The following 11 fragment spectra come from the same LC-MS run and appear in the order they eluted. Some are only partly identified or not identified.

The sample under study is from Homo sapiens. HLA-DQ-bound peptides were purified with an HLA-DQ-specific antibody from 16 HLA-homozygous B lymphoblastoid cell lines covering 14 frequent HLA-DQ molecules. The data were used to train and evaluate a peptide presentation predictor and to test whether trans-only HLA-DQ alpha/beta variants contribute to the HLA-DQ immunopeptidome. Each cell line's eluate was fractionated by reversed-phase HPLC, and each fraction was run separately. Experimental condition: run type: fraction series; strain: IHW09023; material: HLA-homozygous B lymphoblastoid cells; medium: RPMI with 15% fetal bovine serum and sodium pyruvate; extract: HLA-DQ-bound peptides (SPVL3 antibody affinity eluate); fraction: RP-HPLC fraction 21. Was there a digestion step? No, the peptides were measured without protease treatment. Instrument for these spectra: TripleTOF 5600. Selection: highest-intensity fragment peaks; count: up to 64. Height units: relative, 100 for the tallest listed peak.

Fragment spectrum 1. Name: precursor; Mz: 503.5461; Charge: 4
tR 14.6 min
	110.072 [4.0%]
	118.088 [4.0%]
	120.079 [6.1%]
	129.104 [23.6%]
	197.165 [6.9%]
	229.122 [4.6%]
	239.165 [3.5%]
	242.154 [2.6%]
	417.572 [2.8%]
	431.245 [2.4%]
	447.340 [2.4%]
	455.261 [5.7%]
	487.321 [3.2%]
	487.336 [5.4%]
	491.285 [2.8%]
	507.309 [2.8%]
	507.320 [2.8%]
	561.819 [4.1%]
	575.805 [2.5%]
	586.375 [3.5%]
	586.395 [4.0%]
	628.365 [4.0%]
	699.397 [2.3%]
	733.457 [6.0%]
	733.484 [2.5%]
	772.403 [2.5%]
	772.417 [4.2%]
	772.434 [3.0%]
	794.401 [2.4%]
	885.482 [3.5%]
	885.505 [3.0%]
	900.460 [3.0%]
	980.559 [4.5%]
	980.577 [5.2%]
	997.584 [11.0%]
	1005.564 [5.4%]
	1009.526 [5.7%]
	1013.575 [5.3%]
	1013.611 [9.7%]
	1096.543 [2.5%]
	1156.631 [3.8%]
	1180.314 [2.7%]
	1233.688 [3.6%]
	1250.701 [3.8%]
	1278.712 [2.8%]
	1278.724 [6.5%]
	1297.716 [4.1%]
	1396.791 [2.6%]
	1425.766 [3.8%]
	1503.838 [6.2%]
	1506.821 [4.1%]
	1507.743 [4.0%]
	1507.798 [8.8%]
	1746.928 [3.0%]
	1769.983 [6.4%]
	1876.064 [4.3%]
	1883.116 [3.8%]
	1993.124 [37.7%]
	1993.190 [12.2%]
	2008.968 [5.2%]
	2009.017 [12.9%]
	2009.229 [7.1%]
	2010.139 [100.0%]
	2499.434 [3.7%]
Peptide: KLSKVWRDQHFVKIQV, 90%
Protein: Transferrin receptor protein 1 (TFRC, P02786); Measured neutral mass: 2010.155 Da
Fragment matches:
118.088 y1
487.321 y4
586.395 y5
733.457 y6
1769.983 y14
885.505 y14²⁺
628.365 y15³⁺
1013.575 b8
1278.712 b10
1425.766 b11
229.122 y2-NH3
491.285 y8-NH3²⁺
1506.821 b12-H2O
1507.798 b12-NH3
1876.064 b15-H2O
110.072 H immonium
120.079 F immonium

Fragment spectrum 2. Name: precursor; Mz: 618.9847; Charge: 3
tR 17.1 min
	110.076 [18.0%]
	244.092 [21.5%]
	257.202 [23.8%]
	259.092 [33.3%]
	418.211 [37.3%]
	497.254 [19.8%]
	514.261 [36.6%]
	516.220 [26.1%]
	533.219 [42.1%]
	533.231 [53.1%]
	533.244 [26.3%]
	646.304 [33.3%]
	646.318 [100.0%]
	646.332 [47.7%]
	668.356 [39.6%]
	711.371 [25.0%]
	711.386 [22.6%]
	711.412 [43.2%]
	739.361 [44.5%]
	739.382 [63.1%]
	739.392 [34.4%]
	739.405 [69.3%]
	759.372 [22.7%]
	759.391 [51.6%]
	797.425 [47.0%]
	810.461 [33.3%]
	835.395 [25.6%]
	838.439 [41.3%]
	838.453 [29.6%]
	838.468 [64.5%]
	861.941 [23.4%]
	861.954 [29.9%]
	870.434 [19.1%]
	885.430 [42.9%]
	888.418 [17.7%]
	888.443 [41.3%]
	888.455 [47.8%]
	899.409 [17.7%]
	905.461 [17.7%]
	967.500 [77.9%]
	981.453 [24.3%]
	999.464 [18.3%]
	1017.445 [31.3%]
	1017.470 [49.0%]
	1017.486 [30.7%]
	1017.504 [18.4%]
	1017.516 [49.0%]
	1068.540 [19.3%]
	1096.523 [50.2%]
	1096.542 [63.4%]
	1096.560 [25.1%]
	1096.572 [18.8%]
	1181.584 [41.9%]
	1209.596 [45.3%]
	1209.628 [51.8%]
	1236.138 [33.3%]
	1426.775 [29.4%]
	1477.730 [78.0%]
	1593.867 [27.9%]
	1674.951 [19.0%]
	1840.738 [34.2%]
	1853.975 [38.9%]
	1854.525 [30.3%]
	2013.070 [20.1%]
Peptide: ARAQSPGAVEEILDREN, 99%
Protein: BET1-like protein (BET1L, Q9NYM9); Measured neutral mass: 1853.932 Da
Fragment matches:
418.211 y3
533.231 y4
646.318 y5
759.391 y6
888.443 y7
1017.486 y8
668.356 b7
739.382 b8
838.453 b9
967.500 b10
1096.542 b11
1209.628 b12
797.425 b15²⁺
861.941 b16²⁺
244.092 y2-H2O
870.434 y7-H2O
999.464 y8-H2O
497.254 b5-NH3
810.461 a9
1068.540 a11
514.261 internal LDRE

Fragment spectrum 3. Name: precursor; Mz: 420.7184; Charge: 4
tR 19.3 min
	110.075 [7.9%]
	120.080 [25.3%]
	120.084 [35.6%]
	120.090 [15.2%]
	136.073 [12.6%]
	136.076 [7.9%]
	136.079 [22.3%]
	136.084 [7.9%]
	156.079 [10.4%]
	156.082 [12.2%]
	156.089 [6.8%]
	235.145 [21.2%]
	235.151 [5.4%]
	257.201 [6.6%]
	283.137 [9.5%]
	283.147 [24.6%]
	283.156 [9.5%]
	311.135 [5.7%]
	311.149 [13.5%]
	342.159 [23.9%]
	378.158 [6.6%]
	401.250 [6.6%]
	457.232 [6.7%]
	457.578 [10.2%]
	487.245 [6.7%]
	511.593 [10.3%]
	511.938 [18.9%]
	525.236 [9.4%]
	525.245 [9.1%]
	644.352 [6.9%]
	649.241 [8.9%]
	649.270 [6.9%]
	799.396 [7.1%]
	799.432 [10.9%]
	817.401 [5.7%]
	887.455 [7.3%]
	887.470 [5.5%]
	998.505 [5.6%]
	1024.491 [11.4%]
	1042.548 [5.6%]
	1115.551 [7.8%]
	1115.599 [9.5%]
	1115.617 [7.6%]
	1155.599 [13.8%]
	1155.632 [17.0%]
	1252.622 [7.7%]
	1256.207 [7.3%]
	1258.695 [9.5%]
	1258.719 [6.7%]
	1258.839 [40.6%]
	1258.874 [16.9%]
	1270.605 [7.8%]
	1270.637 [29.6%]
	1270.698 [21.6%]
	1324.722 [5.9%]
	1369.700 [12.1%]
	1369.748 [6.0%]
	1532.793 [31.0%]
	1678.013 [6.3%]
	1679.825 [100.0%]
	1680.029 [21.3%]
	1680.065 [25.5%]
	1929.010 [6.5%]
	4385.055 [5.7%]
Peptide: FYVDLDKKETVWH, 99%
Protein: HLA class II histocompatibility antigen, DP alpha 1 chain (HLA-DPA1, P20036); Measured neutral mass: 1678.844 Da
Fragment matches:
156.079 y1
342.159 y2
799.396 y6
1042.548 y8
1155.632 y9
1270.637 y10
1369.700 y11
1532.793 y12
511.593 y12³⁺
311.135 b2
525.236 b4
1252.622 y10-H2O
283.147 a2
120.080 F immonium
136.076 Y immonium

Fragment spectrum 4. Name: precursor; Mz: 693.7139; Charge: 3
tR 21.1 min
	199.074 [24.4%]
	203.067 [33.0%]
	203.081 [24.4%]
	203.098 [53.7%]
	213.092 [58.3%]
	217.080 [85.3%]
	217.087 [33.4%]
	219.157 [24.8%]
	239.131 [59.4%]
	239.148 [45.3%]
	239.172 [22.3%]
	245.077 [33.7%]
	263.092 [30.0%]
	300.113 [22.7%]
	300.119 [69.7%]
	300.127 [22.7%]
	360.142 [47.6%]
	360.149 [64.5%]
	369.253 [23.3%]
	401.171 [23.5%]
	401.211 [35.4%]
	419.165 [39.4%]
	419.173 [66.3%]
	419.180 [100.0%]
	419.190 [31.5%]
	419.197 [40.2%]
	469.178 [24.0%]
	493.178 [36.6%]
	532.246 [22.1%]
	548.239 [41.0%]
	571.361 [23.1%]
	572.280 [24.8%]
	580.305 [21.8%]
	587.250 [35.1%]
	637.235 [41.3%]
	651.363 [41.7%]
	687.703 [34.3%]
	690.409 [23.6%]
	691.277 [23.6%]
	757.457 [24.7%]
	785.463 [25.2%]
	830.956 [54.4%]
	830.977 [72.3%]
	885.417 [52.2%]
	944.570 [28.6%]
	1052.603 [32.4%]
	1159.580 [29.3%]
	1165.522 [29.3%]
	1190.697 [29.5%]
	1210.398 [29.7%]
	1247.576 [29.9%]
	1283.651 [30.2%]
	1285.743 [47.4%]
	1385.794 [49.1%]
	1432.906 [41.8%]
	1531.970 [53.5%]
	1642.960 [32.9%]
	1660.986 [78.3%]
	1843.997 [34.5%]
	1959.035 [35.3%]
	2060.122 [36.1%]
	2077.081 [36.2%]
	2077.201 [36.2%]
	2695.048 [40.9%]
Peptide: FVKTLTGKTITLEVEPSDT, 60%; alternatively something else, 40%
Measured neutral mass: 2078.120 Da
Fragment matches:
419.180 y4
690.409 b6
1190.697 b11
830.977 b15²⁺
217.080 y2-H2O
401.171 y4-H2O
571.361 b5-H2O
757.457 b14-H2O²⁺
1642.960 b15-H2O
687.703 parent-H2O³⁺

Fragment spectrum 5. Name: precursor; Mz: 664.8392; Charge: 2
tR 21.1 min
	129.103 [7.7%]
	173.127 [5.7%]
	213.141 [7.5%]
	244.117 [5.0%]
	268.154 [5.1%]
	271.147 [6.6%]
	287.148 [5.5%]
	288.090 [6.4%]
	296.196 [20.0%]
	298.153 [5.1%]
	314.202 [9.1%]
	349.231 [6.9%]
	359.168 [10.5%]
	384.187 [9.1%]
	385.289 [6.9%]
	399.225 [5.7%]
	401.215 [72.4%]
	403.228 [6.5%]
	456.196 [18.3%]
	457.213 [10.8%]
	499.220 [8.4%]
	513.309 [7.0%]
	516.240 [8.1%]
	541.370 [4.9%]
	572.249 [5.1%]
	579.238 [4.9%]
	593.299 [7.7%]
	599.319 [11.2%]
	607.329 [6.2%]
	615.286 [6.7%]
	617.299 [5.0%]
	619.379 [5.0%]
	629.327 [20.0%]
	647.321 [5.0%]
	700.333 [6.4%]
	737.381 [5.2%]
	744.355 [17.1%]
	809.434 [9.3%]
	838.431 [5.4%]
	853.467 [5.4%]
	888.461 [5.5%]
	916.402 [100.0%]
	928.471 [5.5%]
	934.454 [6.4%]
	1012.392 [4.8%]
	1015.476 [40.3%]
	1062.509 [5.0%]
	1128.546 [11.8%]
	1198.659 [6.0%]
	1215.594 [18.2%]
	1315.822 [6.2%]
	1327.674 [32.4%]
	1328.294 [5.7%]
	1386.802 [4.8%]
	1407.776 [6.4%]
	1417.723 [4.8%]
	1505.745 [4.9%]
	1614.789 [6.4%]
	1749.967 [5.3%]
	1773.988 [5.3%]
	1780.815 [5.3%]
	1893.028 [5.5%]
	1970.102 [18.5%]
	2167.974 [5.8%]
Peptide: ISLVGDDLDPER, 99%
Protein: Calsyntenin-3 (CLSTN3, Q9BQT9); Measured neutral mass: 1327.664 Da
Fragment matches:
401.215 y3
516.240 y4
629.327 y5
744.355 y6
916.402 y8
1015.476 y9
1128.546 y10
1215.594 y11
314.202 b3
928.471 b9
384.187 y3-NH3
499.220 y4-NH3
296.196 b3-H2O
173.127 a2

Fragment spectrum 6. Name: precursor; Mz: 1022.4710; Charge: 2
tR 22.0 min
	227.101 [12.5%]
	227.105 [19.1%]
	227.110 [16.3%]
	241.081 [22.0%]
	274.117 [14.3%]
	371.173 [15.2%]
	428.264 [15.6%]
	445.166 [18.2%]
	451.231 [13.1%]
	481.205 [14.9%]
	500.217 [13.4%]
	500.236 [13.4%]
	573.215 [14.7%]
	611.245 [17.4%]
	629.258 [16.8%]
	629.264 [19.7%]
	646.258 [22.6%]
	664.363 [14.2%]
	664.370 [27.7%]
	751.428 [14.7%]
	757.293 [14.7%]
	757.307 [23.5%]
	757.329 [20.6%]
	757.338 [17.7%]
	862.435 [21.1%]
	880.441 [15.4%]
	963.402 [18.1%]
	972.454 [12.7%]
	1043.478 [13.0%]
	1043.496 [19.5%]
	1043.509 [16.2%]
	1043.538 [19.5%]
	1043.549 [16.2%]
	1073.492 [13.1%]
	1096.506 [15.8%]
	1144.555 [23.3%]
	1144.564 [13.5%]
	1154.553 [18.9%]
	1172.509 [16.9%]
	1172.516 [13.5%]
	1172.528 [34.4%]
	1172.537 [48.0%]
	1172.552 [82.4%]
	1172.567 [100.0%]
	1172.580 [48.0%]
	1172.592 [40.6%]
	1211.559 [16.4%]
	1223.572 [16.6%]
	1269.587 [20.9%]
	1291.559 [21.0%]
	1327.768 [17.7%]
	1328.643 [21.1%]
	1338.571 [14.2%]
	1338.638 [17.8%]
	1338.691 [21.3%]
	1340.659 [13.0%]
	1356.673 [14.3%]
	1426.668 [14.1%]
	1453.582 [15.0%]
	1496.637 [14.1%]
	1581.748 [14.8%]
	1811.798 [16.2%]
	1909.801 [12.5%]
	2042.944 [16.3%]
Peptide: VTLNVHSEYEPSWEEQP, 90%
Protein: Immunoglobulin mu Fc receptor (FCMR, O60667); Measured neutral mass: 2042.927 Da
Fragment matches:
664.370 b6
880.441 b8
1043.509 b9
1172.552 b10
1269.587 b11
227.101 y2-NH3
757.307 y6-H2O
862.435 b8-H2O
1154.553 b10-H2O
1338.638 b12-H2O
1144.555 a10

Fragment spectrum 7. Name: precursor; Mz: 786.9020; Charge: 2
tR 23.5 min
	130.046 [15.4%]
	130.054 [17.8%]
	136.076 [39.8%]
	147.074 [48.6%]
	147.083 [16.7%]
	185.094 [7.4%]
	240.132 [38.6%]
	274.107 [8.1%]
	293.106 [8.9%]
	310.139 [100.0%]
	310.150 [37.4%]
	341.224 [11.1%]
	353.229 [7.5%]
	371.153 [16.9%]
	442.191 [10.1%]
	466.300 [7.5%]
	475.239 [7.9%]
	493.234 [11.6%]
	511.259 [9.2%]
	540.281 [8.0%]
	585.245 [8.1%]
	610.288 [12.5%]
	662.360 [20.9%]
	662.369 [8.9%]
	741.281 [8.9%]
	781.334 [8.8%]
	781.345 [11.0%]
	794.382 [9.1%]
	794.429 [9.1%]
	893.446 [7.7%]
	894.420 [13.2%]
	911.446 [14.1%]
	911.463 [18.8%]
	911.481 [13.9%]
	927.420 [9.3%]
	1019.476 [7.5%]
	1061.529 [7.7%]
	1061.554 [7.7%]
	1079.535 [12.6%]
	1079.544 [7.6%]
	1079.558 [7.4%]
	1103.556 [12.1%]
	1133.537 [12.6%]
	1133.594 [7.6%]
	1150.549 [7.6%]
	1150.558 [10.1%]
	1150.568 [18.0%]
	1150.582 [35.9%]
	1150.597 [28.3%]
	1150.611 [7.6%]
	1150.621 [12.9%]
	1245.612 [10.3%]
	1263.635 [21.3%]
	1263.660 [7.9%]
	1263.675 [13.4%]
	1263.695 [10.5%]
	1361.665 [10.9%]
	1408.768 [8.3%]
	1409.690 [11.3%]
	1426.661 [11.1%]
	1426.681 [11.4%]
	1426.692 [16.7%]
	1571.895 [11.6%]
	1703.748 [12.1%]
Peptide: ILNEPSADAPAALYQ, 99%
Protein: Integral membrane protein 2B (ITM2B, Q9Y287); Measured neutral mass: 1571.789 Da
Fragment matches:
147.074 y1
310.139 y2
662.360 y6
1103.556 y11
341.224 b3
911.446 b9
1079.535 b11
1150.568 b12
1263.660 b13
893.446 b9-H2O
894.420 b9-NH3
1061.529 b11-H2O
1133.537 b12-NH3
1409.690 b14-NH3
240.132 internal APA
371.153 internal PSAD
442.191 internal PSADA
136.076 Y immonium

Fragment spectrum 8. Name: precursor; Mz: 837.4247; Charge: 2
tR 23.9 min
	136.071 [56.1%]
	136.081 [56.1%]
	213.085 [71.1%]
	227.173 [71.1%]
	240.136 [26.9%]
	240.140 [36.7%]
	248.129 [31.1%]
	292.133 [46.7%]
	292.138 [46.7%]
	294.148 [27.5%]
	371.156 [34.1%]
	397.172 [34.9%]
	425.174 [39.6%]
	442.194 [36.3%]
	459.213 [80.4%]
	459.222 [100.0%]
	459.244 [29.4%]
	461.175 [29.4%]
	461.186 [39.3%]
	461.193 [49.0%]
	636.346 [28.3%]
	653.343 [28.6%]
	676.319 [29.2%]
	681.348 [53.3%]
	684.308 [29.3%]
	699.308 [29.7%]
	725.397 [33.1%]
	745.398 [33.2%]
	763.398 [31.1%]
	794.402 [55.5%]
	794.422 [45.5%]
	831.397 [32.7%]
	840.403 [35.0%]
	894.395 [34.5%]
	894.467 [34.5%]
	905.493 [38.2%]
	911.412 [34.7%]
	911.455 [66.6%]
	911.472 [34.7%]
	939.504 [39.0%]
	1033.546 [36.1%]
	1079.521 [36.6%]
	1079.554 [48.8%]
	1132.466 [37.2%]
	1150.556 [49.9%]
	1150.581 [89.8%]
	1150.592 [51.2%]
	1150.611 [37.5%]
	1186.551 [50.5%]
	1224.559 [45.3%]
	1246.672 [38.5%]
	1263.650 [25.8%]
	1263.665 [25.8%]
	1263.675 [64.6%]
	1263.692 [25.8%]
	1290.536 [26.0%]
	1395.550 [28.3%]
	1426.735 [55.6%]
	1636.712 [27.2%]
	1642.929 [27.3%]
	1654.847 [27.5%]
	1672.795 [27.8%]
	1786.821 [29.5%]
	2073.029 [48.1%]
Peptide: ILNEPSADAPAALYQT, 99%
Protein: Integral membrane protein 2B (ITM2B, Q9Y287); Measured neutral mass: 1672.835 Da
Fragment matches:
248.129 y2
763.398 y7
227.173 b2
725.397 b7
840.403 b8
911.455 b9
1079.521 b11
1150.581 b12
1263.665 b13
1426.735 b14
745.398 y7-H2O
1186.551 y12-H2O
636.346 b6-H2O
240.136 internal APA
371.156 internal PSAD
442.194 internal PSADA

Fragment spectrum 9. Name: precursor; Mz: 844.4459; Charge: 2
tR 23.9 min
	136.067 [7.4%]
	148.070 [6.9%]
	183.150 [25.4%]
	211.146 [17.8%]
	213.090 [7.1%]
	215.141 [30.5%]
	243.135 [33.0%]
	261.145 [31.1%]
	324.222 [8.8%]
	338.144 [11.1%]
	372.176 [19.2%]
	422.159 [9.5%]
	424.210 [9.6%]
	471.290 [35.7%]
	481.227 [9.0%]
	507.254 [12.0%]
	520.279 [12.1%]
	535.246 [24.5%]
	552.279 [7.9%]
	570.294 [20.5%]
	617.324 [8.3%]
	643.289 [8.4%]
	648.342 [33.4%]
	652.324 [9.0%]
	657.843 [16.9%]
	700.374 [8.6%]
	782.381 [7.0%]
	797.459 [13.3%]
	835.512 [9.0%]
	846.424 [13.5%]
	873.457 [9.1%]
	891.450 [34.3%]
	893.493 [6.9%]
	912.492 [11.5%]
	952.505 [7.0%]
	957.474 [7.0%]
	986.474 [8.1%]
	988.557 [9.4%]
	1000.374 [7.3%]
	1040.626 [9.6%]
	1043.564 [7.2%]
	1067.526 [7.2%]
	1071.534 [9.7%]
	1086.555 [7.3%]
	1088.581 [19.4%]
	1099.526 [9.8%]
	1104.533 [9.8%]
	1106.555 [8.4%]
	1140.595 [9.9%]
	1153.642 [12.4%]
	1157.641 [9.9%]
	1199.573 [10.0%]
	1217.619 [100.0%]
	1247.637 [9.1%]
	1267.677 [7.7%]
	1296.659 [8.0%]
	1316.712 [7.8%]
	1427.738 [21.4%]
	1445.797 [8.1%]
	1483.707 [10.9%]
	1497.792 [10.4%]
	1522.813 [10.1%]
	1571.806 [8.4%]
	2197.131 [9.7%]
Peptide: IEEYLKDPTQPILE, 99%
Protein: Interferon gamma receptor 2 (IFNGR2, P38484); Measured neutral mass: 1686.877 Da
Fragment matches:
261.145 y2
471.290 y4
700.374 y6
1153.642 y10
1316.712 y11
243.135 b2
372.176 b3
535.246 b4
891.450 b7
1217.619 b10
657.843 b11²⁺
1427.738 b12
1071.534 b9-H2O
1199.573 b10-H2O
1296.659 b11-H2O
1522.813 b13-H2O
215.141 a2
183.150 internal PI-CO
211.146 internal PI
422.159 internal EEY
520.279 internal YLKD

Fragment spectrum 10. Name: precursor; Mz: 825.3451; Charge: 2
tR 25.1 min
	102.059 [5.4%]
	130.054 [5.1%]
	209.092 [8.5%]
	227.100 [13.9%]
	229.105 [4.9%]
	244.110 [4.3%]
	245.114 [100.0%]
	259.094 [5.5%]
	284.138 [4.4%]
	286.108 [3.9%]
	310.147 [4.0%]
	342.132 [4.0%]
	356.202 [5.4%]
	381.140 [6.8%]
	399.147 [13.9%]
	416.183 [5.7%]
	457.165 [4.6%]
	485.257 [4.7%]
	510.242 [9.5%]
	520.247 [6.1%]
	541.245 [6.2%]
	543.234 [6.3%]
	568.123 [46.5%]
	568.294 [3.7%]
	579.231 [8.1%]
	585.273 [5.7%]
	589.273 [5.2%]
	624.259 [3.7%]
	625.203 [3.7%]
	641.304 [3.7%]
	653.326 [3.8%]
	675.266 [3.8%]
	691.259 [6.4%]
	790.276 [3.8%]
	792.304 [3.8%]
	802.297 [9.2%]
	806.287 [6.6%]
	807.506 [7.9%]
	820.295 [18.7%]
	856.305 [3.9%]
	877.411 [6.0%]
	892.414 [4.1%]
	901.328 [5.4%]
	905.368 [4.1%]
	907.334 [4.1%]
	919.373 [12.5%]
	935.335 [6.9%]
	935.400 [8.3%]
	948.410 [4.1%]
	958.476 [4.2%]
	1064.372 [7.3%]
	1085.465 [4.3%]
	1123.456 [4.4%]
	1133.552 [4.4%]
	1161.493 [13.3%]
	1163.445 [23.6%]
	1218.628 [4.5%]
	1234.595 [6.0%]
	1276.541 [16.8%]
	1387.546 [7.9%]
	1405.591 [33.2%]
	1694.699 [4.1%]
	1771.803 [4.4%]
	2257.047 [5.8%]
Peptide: DEPEGDYEEVLEPE, 99%
Protein: Hematopoietic lineage cell-specific protein (HCLS1, P14317); Measured neutral mass: 1648.676 Da
Fragment matches:
245.114 y2
342.132 b3
806.287 b7
935.335 b8
1064.372 b9
1163.445 b10
1276.541 b11
1405.591 b12
227.100 y2-H2O
568.294 y5-H2O
1161.493 y10-H2O
625.203 b6-H2O
1387.546 b12-H2O
907.334 a8
259.094 internal EE
691.259 internal PEGDYE

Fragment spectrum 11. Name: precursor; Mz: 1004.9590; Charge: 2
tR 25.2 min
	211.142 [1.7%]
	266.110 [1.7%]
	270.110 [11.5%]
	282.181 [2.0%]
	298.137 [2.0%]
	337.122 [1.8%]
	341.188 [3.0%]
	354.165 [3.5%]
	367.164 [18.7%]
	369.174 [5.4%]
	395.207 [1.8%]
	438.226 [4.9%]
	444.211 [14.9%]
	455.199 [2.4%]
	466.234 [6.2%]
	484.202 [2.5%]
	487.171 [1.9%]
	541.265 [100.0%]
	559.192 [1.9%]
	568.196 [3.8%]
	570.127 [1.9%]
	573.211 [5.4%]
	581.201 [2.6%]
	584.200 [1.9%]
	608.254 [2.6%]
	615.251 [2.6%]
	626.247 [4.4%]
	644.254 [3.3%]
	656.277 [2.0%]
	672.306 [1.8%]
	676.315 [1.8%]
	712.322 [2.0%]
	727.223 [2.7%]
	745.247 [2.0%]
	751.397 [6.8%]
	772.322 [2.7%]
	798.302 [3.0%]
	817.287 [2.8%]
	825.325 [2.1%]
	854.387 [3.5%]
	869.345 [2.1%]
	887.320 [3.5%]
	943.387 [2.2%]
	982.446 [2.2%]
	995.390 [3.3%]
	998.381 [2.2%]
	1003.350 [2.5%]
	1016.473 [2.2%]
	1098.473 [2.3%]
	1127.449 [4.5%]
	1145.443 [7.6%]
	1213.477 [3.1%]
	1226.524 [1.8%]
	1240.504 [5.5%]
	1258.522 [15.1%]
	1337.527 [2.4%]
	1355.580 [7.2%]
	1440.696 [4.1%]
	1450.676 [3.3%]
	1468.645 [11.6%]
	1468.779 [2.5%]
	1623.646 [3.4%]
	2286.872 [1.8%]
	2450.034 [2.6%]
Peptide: AAGEEGEAGDEELPLPPGDVG, 90%
Protein: Phosphatidylinositol 4-kinase type 2-beta (PI4K2B, Q8TCG2); Measured neutral mass: 2007.903 Da
Fragment matches:
444.211 y5
541.265 y6
751.397 y8
644.254 b7
772.322 b9
887.320 b10
1145.443 b12
1258.522 b13
1355.580 b14
1468.645 b15
626.247 b7-H2O
869.345 b10-H2O
998.381 b11-H2O
1240.504 b13-H2O
1337.527 b14-H2O
270.110 internal PGD
367.164 internal PPGD
466.234 internal PPGDV